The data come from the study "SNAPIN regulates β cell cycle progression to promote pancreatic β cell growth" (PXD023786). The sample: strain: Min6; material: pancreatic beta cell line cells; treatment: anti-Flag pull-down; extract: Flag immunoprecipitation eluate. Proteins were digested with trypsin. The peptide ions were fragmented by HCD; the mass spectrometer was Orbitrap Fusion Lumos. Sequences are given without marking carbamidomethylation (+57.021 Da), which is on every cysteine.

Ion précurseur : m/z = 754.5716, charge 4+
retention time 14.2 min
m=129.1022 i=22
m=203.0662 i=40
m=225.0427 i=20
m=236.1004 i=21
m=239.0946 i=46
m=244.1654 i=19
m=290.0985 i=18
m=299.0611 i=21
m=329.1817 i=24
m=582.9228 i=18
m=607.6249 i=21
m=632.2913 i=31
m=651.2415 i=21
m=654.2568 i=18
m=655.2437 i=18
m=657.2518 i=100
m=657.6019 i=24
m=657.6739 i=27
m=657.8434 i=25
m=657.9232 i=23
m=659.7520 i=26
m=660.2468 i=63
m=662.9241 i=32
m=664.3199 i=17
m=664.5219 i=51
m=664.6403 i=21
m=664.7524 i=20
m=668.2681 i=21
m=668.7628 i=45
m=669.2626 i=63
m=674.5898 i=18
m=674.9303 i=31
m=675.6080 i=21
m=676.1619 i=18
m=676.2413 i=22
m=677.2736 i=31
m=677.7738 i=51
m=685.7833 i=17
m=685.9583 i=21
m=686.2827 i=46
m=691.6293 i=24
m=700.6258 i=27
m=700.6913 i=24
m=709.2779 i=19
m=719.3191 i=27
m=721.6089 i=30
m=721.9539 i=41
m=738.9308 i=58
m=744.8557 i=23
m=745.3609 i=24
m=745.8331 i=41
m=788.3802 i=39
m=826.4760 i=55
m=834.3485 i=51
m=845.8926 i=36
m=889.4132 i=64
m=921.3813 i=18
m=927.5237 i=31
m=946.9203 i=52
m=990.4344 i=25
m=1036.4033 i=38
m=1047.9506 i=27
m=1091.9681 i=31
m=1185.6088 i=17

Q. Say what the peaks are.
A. {"129.1022": "y1-H2O", "244.1654": "y2", "290.0985": "internal SDS", "329.1817": "b3", "632.2913": "b6", "719.3191": "b7", "744.8557": "y13++", "745.3609": "y13++ M+1", "788.3802": "y14++", "826.4760": "y7", "834.3485": "b8", "845.8926": "y15++", "889.4132": "y16++", "921.3813": "b9", "927.5237": "y8", "946.9203": "y17++", "990.4344": "y18++", "1036.4033": "b10", "1047.9506": "y19++", "1185.6088": "y10"}

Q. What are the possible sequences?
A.
* KAESSESDSDSDSDSSSEEETPQTQKPK, high, 99%

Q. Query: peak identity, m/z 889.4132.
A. Ion: y16++. m/z: 889.4132. Corresponds to the last 16 residues (SDSSSEEETPQTQKPK), charge 2+.